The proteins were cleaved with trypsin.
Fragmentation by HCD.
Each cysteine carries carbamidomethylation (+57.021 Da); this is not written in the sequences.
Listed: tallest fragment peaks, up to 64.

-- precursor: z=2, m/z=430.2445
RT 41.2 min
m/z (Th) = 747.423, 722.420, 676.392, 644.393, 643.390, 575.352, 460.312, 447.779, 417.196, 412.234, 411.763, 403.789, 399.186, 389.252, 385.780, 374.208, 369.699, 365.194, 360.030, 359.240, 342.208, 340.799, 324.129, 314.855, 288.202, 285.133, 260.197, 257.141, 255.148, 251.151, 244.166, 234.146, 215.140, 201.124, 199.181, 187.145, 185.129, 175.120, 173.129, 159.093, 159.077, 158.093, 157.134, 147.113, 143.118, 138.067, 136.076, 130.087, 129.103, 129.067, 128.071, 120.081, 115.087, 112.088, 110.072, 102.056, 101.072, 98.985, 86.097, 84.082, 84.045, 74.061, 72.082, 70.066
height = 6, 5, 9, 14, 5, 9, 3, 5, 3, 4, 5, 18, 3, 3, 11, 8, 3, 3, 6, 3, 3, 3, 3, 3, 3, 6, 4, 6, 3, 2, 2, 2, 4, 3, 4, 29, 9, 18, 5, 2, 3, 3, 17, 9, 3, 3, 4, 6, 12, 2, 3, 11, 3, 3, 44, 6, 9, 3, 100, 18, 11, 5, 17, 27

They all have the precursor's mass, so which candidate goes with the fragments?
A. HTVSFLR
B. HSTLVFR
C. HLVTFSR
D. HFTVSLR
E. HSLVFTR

D = HFTVSLR. b and y ions matched: 3 for A, 2 for B, 3 for C, 5 for D and 2 for E.

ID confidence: probable
Identified fragments: {"y1": 175.120, "y2": 288.202, "y5": 575.352, "y6": 722.420, "b2": 285.133, "y1-NH3": 158.093, "a2": 257.141, "imm. V": 72.082, "imm. T": 74.061, "imm. L/I": 86.097, "imm. H": 110.072, "imm. R-NH3": 112.088, "imm. F": 120.081}